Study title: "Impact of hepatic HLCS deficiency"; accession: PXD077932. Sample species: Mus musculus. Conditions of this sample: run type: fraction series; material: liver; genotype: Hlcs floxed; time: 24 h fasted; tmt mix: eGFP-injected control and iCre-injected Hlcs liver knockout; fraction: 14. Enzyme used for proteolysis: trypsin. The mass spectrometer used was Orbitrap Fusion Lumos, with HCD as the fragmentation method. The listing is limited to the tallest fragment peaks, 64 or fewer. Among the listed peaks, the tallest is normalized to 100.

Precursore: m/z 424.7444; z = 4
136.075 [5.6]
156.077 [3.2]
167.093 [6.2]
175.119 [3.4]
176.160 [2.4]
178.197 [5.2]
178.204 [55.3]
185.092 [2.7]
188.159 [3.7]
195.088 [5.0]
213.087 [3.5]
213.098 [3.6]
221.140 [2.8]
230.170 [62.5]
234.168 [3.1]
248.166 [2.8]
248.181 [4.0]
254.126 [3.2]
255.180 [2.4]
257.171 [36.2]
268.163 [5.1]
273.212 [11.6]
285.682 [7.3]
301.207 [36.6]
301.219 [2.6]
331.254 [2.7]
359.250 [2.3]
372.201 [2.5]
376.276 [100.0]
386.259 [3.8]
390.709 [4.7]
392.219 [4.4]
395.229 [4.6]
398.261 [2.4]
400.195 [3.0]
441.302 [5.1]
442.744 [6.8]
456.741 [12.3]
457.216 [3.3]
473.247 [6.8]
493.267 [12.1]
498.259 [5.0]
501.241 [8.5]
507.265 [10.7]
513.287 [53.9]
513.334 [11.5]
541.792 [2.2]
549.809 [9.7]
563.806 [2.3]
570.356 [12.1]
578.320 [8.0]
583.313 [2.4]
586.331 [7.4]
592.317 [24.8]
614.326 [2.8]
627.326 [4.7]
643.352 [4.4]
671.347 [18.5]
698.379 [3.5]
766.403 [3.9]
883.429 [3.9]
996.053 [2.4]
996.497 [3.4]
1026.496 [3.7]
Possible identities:
* [TMT6plex]-APDNRETLGHK[TMT6plex] (prob. 99%)
Precursor error: +0.9 ppm
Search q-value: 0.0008
Protein: Dolichyl-diphosphooligosaccharide--protein glycosyltransferase subunit STT3B (Stt3b, Q3TDQ1)
Location: 771-781
Observed mass: 1694.948 Da
Residues the ladder does not order: none
Explained peaks: {"internal GH-CO": 167.09, "internal PD-CO": 185.09, "internal GH": 195.09, "internal PD": 213.09, "intact tag": 230.17, "y2++": 257.17, "a1": 273.21, "y3++": 285.68, "b1": 301.21, "y1-NH3": 359.25, "y1": 376.28, "b5++": 392.22, "y8+++": 395.23, "b2": 398.26, "internal NRE": 400.20, "b6++": 456.74, "b7-H2O++": 498.26, "internal NRET": 501.24, "b7++": 507.27, "b3": 513.29, "y2": 513.33, "b8++": 563.81, "y3": 570.36, "b9-H2O++": 583.31, "b9++": 592.32, "b4": 627.33, "y10++": 698.38, "b5-NH3": 766.40, "b7-NH3": 996.50}